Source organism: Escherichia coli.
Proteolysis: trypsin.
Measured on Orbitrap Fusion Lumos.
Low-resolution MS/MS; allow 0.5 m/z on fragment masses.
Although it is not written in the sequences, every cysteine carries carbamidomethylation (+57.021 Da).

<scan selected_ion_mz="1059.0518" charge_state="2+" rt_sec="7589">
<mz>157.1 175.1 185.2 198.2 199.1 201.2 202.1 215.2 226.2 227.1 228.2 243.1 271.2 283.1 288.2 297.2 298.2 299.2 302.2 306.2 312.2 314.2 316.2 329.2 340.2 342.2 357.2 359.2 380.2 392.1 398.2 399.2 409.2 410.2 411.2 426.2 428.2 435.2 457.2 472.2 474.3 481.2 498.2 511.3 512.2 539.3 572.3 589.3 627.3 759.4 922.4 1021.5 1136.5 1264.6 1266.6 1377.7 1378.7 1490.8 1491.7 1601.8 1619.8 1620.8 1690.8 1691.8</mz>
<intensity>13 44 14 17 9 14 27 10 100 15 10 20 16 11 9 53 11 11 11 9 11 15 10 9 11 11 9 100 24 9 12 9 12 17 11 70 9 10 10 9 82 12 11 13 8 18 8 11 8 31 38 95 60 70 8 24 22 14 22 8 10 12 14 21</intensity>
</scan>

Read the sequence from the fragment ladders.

The neutral mass of the precursor (m/z 1059.0518, 2+) is 2116.089 Da.

With water plus a proton (19.018) as the starting point, the y ladder from the C-terminus reads:
y1 175.1: +156.1 = R
y2 288.2: +113.1 = L/I
y3 359.2: +71.0 = A
y4 474.3: +115.1 = D
y5 589.3: +115.0 = D
y7 759.4: +170.1 = a gap that could be A + V, or G + L/I
y8 922.4: +163.0 = Y
y9 1021.5: +99.1 = V
y10 1136.5: +115.0 = D
y11 1264.6: +128.1 = K/Q
y12 1377.7: +113.1 = L/I
y13 1490.8: +113.1 = L/I
y14 1619.8: +129.0 = E
y15 1690.8: +71.0 = A
Interval from the last y ion to the full peptide (MH+): 426.3 = an unresolved gap

b series read N-terminus first; origin at a proton (1.007):
b2 202.1: +201.1 = a gap that could be N + S
b3 299.2: +97.1 = P
b5 498.2: +199.0 = a gap that could be A + K/Q
b6 627.3: +129.1 = E

b 299.2 plus y 1690.8 differs from the neutral mass plus two protons by 128.1 = K/Q

The steps fix [gap 201.1]P(K/Q)AELL(K/Q)DVY[gap 170.1]DDALR, where a mass stands for residues that they leave open. I and L are not distinguished.

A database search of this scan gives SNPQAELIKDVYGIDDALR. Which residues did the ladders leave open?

Gap 201.1 -> SN (201.075)
Gap 170.1 -> GI (170.106)
Peptide mass: 2116.080 Da (calculated).

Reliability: 0.99
What each peak is: 157.1 (y1-H2O); 175.1 (y1); 202.1 (b2); 271.2 (a3 or y2-NH3); 288.2 (y2); 299.2 (b3); 342.2 (y3-NH3); 359.2 (y3); 409.2 (b4-H2O); 410.2 (b4-NH3); 457.2 (y4-NH3); 474.3 (y4); 481.2 (b5-NH3); 498.2 (b5); 511.3 (y9++); 572.3 (y5-NH3); 589.3 (y5); 627.3 (b6); 759.4 (y7); 922.4 (y8); 1021.5 (y9); 1136.5 (y10); 1264.6 (y11); 1377.7 (y12); 1378.7 (y12 13C); 1490.8 (y13); 1601.8 (y14-H2O); 1619.8 (y14); 1620.8 (y14 13C); 1690.8 (y15)